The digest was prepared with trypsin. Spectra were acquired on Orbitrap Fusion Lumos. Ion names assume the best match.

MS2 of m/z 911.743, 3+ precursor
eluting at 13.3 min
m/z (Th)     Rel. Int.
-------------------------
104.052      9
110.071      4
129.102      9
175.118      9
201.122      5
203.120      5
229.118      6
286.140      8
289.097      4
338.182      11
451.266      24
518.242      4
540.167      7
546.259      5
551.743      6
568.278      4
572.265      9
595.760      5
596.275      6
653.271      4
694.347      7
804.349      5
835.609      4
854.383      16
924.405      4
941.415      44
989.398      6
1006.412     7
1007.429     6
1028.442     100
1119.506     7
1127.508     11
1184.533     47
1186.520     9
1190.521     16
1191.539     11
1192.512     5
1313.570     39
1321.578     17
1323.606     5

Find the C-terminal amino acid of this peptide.
The residue is arginine (R).

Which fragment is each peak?
y1 = 175.118; y2 = 338.182; y3 = 451.266; y5 = 694.347; y6 = 854.383; y7 = 941.415; y8 = 1028.442; y9 = 1127.508; y10 = 1184.533; y11 = 1313.570; b5 = 572.265; b7 = 804.349; b9 = 1006.412; b10 = 1119.506; b11 = 1190.521; b11^2+ = 595.760; b12 = 1321.578; b9-NH3 = 989.398; b10-NH3^2+ = 551.743; internal-SL = 201.122; internal-VE = 229.118; internal-VEG = 286.140; internal-C[Carbamidomethyl]Q = 289.097; Imm-M = 104.052

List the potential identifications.
DKAQETMDSLAMVEGVSSC[Carbamidomethyl]QDLYR, 99%

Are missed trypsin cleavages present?
1 missed, following K2.

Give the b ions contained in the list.
b5, b7, b9, b10, b11 and b12.